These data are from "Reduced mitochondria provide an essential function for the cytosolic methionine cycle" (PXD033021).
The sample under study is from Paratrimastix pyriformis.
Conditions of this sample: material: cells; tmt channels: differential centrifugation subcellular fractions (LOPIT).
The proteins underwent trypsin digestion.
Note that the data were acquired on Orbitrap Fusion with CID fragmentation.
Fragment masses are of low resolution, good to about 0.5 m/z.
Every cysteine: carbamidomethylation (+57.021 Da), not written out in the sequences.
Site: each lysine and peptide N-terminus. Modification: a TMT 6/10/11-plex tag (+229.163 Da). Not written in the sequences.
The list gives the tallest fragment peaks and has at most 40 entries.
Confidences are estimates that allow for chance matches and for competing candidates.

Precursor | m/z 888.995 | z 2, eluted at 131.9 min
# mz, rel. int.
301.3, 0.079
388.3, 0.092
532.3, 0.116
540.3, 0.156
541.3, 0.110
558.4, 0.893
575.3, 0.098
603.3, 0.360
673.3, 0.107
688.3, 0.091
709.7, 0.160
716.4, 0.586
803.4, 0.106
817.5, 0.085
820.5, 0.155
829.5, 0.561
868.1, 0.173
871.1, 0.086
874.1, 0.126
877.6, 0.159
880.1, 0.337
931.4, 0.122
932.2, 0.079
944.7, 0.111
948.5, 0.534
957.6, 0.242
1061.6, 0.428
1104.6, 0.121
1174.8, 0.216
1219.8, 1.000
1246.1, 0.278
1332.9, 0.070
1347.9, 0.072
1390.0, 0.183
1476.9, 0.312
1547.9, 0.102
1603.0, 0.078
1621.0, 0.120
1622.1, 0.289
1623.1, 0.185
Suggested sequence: ASGSALLGAFDQALAR 0.99
Formula: C75[13C]4H130N21[15N]O24
Monoisotopic mass: 1775.9733 Da
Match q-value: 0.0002
Organism: Paratrimastix pyriformis
Observed mass: 1775.975 Da
Order not shown by the fragments: G8-A9, A13-A15
Fragment ions: b1 at 301.3 | b2 at 388.3 | b4 at 532.3 | y5-H2O at 540.3 | y5 at 558.4 | a5 at 575.3 | b5 at 603.3 | y6 at 673.3 | b6 at 716.4 | y7-NH3 at 803.4 | y7 at 820.5 | b7 at 829.5 | prec-H2O^2+ at 880.1 | y9-NH3 at 931.4 | y9 at 948.5 | b9 at 957.6 | y10 at 1061.6 | b10 at 1104.6 | y11 at 1174.8 | b11 at 1219.8 | y13 at 1332.9 | b12 at 1347.9 | y14 at 1390.0 | y15 at 1476.9 | b15 at 1603.0